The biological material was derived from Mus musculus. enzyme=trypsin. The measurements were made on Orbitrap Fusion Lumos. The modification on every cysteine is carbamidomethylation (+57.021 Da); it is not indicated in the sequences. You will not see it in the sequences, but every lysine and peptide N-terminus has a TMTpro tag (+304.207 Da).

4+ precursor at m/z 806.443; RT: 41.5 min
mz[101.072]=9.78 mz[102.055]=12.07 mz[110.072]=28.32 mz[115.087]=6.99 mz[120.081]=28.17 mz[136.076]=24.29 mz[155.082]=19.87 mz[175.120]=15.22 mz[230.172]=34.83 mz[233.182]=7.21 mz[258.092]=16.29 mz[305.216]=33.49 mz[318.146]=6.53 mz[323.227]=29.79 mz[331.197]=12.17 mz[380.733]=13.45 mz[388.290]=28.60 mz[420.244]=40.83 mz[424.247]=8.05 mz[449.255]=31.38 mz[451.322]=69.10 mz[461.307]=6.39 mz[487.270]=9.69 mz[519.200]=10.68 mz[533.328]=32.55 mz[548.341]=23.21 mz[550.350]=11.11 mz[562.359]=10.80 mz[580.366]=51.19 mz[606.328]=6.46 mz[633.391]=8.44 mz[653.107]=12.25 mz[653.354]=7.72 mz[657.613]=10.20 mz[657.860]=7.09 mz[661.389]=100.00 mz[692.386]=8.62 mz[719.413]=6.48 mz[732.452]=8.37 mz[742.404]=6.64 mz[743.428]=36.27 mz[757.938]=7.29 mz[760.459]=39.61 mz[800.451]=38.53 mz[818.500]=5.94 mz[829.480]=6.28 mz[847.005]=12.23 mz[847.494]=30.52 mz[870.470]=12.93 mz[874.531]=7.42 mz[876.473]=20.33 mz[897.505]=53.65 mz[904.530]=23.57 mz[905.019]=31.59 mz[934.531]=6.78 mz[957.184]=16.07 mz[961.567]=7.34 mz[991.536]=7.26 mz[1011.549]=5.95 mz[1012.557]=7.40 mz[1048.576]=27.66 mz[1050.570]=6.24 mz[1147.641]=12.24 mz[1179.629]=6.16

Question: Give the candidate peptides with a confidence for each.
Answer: DIQVSSGGVLKDPCFNPGYEK - very strong

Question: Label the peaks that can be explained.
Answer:
101.072: immonium Q
102.055: immonium E
120.081: immonium F
136.076: immonium Y
155.082: internal-PG
258.092: internal-PC
305.216: cleaved tag
318.146: internal-PGY
420.244: b1
449.255: y5 2+
451.322: y1
533.328: b2
548.341: internal-KD
562.359: y2-H2O
580.366: y2
633.391: a3
661.389: b3
743.428: y3
760.459: b4
800.451: y4
829.480: b5-H2O
847.005: b11 2+
847.494: b5
897.505: y5
904.530: b12 2+
934.531: b6
991.536: b7
1011.549: y6
1012.557: y6 isotope
1048.576: b8
1147.641: b9
1179.629: y16-H2O 2+

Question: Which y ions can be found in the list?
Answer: y1, y2, y3, y4, y5 and y6.

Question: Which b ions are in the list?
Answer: b1, b2, b3, b4, b5, b6, b7, b8, b9, b11 and b12.

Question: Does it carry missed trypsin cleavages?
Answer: The count is 1, after K11.